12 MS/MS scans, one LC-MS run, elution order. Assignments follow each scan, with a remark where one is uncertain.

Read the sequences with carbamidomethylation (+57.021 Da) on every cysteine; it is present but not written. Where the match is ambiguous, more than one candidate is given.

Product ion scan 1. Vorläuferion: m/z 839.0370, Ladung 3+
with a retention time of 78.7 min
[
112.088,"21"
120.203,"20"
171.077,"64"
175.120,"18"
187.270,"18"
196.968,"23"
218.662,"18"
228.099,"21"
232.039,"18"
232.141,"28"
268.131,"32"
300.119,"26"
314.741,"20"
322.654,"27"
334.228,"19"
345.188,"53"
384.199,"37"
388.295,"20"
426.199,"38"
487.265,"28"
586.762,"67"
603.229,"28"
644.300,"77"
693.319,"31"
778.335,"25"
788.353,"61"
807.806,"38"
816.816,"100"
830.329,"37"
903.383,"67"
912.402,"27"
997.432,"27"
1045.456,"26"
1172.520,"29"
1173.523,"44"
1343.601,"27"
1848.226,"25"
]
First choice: TGPP(ox)GP(ox)PGP(ox)PGPDGNP(ox)GVDGSP(ox)GEP(ox)GR, unlikely / TGP(ox)PGPP(ox)GP(ox)PGPDGNP(ox)GVDGSP(ox)GEP(ox)GR, unlikely / TGP(ox)PGP(ox)PGPP(ox)GPDGNP(ox)GVDGSP(ox)GEP(ox)GR, unlikely
Assignments (first sequence): R-NH3 immonium (112.09), int. P(ox)G (171.08), y(1) (175.12), int. NP(ox) (228.10), y(2) (232.14), int. GPP(ox) (268.13), int. P(ox)GE (300.12), y(6)++ (322.65), y(3) (345.19), b(5) (426.20), y(12)++ (586.76), y(6) (644.30), b(8) (693.32), y(16)++ (778.34), y(8) (788.35), y(9) (903.38), y(22)++ (1045.46), b(13) (1172.52)

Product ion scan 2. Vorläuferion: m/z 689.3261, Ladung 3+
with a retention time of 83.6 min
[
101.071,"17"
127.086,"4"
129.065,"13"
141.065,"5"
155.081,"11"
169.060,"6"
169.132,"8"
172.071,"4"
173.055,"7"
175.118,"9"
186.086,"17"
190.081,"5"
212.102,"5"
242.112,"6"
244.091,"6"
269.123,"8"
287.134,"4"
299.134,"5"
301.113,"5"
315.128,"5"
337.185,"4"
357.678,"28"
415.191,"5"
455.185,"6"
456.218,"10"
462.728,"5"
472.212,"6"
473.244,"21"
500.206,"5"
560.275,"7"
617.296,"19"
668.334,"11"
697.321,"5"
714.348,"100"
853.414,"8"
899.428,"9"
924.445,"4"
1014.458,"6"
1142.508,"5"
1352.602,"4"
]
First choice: QGTQGPVGQAGADGQPGSP(ox)GQR, likely
Assignments: a(1) (101.07), int. GP-CO (127.09), int. AG (129.07), int. GP (155.08), b(2)-NH3 (169.06), int. DG (173.06), y(1) (175.12), b(2) (186.09), int. PGS (242.11), int. GAD (244.09), b(3)-H2O (269.12), b(3) (287.13), int. P(ox)GQ (299.13), int. DGQ (301.11), int. AGAD (315.13), y(7)++ (357.68), b(4) (415.19), b(5)-NH3 (455.19), y(4)-NH3 (456.22), b(5) (472.21), y(4) (473.24), y(5) (560.28), y(6) (617.30), b(7) (668.33), y(7)-NH3 (697.32), y(7) (714.35), b(9) (853.41), y(9) (899.43), b(10) (924.45), y(10) (1014.46), y(12) (1142.51), b(15) (1352.60)

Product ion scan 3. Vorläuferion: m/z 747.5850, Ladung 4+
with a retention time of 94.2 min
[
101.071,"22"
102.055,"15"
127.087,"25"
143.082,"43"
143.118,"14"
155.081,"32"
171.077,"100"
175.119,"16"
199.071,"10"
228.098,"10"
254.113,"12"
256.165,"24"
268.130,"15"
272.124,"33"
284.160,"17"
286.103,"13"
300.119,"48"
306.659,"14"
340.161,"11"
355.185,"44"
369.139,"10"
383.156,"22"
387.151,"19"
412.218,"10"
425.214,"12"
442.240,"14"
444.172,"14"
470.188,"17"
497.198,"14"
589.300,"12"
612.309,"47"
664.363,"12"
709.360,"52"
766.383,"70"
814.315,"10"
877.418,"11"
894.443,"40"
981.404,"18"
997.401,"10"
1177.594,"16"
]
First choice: GPQGP(ox)PGDAGM(ox)P(ox)GTDGAP(ox)GEP(ox)GIQGPP(ox)GPP(ox)GR, unlikely / GPQGPP(ox)GDAGM(ox)P(ox)GTDGAP(ox)GEP(ox)GIQGPP(ox)GP(ox)PGR, unlikely / GPQGP(ox)P(ox)GDAGMP(ox)GTDGAP(ox)GEP(ox)GIQGPP(ox)GP(ox)PGR, unlikely
Assignments (first sequence): Q immonium (101.07), E immonium (102.06), a(2) (127.09), int. GP(ox)-CO (143.08), b(2) (155.08), int. GP(ox) (171.08), y(1) (175.12), int. P(ox)GT-H2O (254.11), int. GP(ox)P (268.13), int. P(ox)GT (272.12), int. P(ox)GI (284.16), int. P(ox)GE (300.12), y(6)++ (306.66), b(4) (340.16), y(7)++ (355.19), int. P(ox)PGD (383.16), int. P(ox)GTD (387.15), int. P(ox)GIQ (412.22), y(4)-NH3 (425.21), y(4) (442.24), int. P(ox)GTDG (444.17), int. P(ox)GEP(ox)G (470.19), y(12)++ (589.30), y(6) (612.31), y(7) (709.36), y(8) (766.38), y(9)-NH3 (877.42), y(9) (894.44), b(11) (997.40), y(12) (1177.59)

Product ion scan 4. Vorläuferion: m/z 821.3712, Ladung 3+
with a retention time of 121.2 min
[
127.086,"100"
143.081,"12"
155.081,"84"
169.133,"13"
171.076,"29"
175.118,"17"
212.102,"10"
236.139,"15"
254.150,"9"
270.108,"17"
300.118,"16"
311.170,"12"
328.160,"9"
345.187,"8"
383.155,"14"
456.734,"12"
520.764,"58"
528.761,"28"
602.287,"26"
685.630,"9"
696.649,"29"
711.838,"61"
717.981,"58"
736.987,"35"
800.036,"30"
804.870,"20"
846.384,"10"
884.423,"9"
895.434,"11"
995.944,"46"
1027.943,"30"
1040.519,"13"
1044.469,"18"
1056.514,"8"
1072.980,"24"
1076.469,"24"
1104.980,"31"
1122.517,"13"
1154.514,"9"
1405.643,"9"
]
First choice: GPVGPP(ox)GEM(ox)GEP(ox)GPDGAPGRP(ox)GSP(ox)GR, unlikely
Assignments: a(2) (127.09), int. P(ox)G-CO (143.08), b(2) (155.08), int. P(ox)G (171.08), y(1) (175.12), b(3)-H2O (236.14), b(3) (254.15), int. GPD (270.11), int. P(ox)GE (300.12), b(4) (311.17), y(3)-NH3 (328.16), y(3) (345.19), int. P(ox)GPD (383.16), y(9)++ (456.73), y(11)++ (520.76), y(6) (602.29), y(15)++ (711.84), y(23)+++ (736.99), precursor-CH4SO+++ (800.04), y(17)++ (804.87), y(9)-NH3 (895.43), y(21)-CH4SO++ (995.94), y(21)++ (1027.94), y(11) (1040.52), y(22)-CH4SO++ (1044.47), y(23)-CH4SO++ (1072.98), y(22)++ (1076.47), y(23)++ (1104.98), y(24)-CH4SO++ (1122.52), y(24)++ (1154.51), y(15)-NH3 (1405.64)

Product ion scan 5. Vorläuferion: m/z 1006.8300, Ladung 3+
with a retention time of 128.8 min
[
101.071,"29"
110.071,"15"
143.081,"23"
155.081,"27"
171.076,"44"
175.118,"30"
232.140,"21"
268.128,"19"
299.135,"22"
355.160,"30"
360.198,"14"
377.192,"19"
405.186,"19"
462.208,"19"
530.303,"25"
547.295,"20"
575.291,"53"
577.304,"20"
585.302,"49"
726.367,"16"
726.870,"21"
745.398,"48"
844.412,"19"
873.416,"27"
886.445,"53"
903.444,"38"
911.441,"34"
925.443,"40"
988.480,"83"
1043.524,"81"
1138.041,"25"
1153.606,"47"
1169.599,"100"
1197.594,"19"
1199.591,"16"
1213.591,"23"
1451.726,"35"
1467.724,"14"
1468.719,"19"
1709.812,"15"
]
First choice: GLP(ox)GPHGLP(ox)GQP(ox)GPP(ox)GSPGQP(ox)GLGGNQGLQGR, unlikely
Assignments: Q immonium (101.07), H immonium (110.07), int. P(ox)G-CO (143.08), int. GP (155.08), int. P(ox)G (171.08), y(1) (175.12), y(2) (232.14), int. P(ox)GP (268.13), int. P(ox)GQ (299.14), int. PP(ox)GS (355.16), y(3) (360.20), int. P(ox)GPH (405.19), int. P(ox)GPHG (462.21), y(5) (530.30), a(6) (547.30), b(6) (575.29), y(12)++ (585.30), y(15)++ (726.37), y(15)++ isotope (726.87), b(8) (745.40), y(9) (886.45), y(19)++ (903.44), b(20)++ (925.44), y(21)++ (988.48), b(11) (1043.52), y(12) (1169.60), b(13) (1213.59), y(15) (1451.73)

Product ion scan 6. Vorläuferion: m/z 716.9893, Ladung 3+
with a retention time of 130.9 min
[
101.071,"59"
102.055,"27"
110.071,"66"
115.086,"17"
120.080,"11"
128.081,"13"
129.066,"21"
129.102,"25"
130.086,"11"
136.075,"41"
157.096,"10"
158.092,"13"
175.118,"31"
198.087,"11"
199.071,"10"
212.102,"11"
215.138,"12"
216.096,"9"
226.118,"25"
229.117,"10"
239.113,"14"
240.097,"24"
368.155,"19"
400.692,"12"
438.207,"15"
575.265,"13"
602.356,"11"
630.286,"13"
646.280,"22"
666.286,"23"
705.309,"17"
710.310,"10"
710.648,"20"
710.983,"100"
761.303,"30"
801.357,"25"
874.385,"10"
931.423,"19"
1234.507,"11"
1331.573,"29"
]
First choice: no confident match

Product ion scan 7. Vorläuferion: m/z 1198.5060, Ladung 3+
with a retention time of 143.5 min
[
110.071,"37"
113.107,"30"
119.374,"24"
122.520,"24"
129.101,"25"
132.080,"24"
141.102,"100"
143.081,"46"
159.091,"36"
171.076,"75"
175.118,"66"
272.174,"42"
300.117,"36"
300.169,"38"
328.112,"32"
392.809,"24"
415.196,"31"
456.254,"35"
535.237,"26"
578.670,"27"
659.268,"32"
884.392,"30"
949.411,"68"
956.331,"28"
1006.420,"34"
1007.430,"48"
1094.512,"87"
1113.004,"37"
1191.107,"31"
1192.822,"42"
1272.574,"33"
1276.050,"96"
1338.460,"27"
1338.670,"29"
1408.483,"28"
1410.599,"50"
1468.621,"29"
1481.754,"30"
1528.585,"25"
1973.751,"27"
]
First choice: LWDEDDGPDPDDVLDEGETDRN(deam)GNFNLEGSTR, probable
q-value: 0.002
Assignments: W immonium (159.09), y(1) (175.12), a(2) (272.17), b(2) (300.17), int. DPD (328.11), b(3) (415.20), b(5) (659.27), y(16)++ (884.39), y(18)++ (1006.42), y(10) (1094.51), precursor-NH3+++ (1192.82), y(23)++ (1276.05), y(26)++ (1410.60)

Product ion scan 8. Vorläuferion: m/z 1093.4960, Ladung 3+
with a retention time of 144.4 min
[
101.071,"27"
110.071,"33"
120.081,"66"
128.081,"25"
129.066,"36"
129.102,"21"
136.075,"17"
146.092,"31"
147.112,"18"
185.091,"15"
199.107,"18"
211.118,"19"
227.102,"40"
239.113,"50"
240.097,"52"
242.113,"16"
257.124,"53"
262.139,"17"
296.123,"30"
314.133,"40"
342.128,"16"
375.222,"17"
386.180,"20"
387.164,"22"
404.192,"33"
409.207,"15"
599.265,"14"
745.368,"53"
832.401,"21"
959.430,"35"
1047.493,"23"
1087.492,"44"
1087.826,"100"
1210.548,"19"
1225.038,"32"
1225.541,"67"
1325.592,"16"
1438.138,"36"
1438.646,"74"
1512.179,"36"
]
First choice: QQFPESLPEDFN(deam)HEQQIYSQSPGSELDK, possible / QQFPESLPEDFNHEQQ(deam)IYSQSPGSELDK, unlikely / QQFPESLPEDFNHEQ(deam)QIYSQSPGSELDK, unlikely
Assignments (first sequence): a(1) (101.07), H immonium (110.07), F immonium (120.08), y(1)-H2O (129.10), Y immonium (136.08), y(1) (147.11), int. SP (185.09), int. PE-CO (199.11), int. PE (227.10), b(2)-H2O (239.11), b(2)-NH3 (240.10), int. SPG (242.11), b(2) (257.12), y(2) (262.14), int. PES-H2O (296.12), int. PES (314.13), int. PED (342.13), y(3) (375.22), b(3)-H2O (386.18), b(3)-NH3 (387.16), b(3) (404.19), int. PGSELD (599.27), y(7) (745.37), y(8) (832.40), y(10) (1047.49), precursor-H2O+++ (1087.49), precursor-NH3+++ (1087.83), y(11) (1210.55), y(21)++ (1225.04), y(21)++ isotope (1225.54), y(25)++ (1438.14), y(25)++ isotope (1438.65)

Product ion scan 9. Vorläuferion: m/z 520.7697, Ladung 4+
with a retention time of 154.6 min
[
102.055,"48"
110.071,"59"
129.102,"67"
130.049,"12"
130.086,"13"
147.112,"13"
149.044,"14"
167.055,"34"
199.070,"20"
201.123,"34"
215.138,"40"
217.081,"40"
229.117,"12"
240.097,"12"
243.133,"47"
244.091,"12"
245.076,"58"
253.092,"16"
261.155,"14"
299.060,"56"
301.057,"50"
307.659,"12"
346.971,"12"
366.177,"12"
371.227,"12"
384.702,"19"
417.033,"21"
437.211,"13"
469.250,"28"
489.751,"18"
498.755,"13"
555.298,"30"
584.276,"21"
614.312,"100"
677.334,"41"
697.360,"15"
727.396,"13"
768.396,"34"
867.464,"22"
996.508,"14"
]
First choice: KLEQDIN(deam)ELEVALDHANK, probable
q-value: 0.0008
Assignments: E immonium (102.06), H immonium (110.07), y(1)-H2O (129.10), y(1)-NH3 (130.09), y(1) (147.11), int. DI-CO (201.12), int. LE-CO (215.14), int. N(deam)E-CO (217.08), int. DI (229.12), int. LE (243.13), int. QD (244.09), int. N(deam)E (245.08), int. DH (253.09), y(2) (261.16), b(5)++ (307.66), int. LDH (366.18), b(3) (371.23), y(7)++ (384.70), int. ALDH (437.21), y(4) (469.25), y(9)-H2O++ (489.75), y(9)++ (498.76), y(10)++ (555.30), y(5) (584.28), b(5) (614.31), y(12)++ (677.33), y(6) (697.36), b(6) (727.40), y(7) (768.40), y(8) (867.46), y(9) (996.51)

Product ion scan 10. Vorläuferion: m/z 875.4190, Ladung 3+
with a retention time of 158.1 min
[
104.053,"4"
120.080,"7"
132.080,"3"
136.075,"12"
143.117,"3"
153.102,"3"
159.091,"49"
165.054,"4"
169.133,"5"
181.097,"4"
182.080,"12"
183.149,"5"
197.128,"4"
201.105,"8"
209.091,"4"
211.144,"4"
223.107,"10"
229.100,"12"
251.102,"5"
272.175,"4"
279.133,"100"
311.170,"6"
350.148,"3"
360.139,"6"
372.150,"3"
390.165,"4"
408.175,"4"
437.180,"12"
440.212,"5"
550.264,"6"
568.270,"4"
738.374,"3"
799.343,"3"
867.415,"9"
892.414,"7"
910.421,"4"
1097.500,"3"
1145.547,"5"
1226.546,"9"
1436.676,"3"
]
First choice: SYWLSTTAPIPMMPVNEQGIEPY, probable
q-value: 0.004
Assignments: M immonium (104.05), Y immonium (136.08), W immonium (159.09), int. PV-CO (169.13), y(1) (182.08), int. PI-CO (183.15), int. PV (197.13), int. PM-CO (201.11), int. PI (211.14), a(2) (223.11), int. PM (229.10), b(2) (251.10), y(2) (279.13), int. PVN (311.17), int. YW (350.15), int. PMM (360.14), int. NEQ (372.15), y(3)-H2O (390.17), y(3) (408.18), b(3) (437.18), int. PVNE (440.21), b(4) (550.26), int. PVNEQ (568.27), b(8)-H2O (892.41), b(8) (910.42), y(10) (1145.55)

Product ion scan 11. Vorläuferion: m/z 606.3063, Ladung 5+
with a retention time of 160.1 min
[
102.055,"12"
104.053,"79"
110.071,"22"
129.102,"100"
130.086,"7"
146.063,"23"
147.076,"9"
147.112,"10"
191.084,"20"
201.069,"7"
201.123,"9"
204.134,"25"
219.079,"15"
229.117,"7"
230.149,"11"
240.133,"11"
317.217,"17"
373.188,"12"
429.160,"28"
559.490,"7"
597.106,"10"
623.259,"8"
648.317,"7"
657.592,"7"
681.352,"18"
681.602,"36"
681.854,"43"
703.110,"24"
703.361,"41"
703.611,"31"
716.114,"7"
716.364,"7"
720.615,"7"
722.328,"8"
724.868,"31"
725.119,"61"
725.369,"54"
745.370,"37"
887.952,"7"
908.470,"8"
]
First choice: MSSPCHVEVILSEKEEVVTKPTDDIGK, probable
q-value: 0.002
Assignments: E immonium (102.06), M immonium (104.05), H immonium (110.07), y(1)-H2O (129.10), y(1)-NH3 (130.09), y(1) (147.11), a(2) (191.08), b(2)-H2O (201.07), y(2) (204.13), b(2) (219.08), y(3) (317.22), y(7)++ (373.19), int. PTDD (429.16), int. PCHVE (623.26), y(6) (648.32), int. PCHVEV (722.33), y(7) (745.37), y(16)++ (887.95)

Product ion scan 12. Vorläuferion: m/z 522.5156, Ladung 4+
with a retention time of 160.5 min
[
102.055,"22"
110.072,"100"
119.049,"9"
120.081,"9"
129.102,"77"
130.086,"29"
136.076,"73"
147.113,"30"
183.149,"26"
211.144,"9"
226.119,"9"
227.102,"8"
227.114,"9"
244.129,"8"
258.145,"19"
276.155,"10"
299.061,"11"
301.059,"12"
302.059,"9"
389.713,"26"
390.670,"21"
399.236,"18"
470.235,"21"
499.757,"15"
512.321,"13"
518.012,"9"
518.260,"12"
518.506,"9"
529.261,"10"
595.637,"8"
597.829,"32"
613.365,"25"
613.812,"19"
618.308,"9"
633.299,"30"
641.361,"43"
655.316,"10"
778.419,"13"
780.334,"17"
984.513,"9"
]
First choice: RLELEHYGLDKDN(deam)QVEK, probable / RLELEHYGLDKDNQ(deam)VEK, unlikely
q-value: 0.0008
Assignments (first sequence): E immonium (102.06), H immonium (110.07), y(1)-H2O (129.10), y(1)-NH3 (130.09), Y immonium (136.08), y(1) (147.11), int. DK (244.13), y(2)-H2O (258.15), y(2) (276.16), b(6)++ (389.71), b(3) (399.24), b(8)++ (499.76), b(4) (512.32), precursor-H2O++++ (518.01), precursor-NH3++++ (518.26), precursor-NH3++++ isotope (518.51), a(5) (613.37), b(10)++ (613.81), y(5) (618.31), b(5) (641.36), y(11)++ (655.32), b(6) (778.42)

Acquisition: Material from Brugia malayi was analysed. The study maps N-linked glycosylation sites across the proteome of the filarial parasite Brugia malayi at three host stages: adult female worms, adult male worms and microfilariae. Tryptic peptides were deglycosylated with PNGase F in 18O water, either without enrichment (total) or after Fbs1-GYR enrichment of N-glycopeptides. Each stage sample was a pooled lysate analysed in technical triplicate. Enzyme: trypsin. Measurements were performed with Q Exactive as the instrument.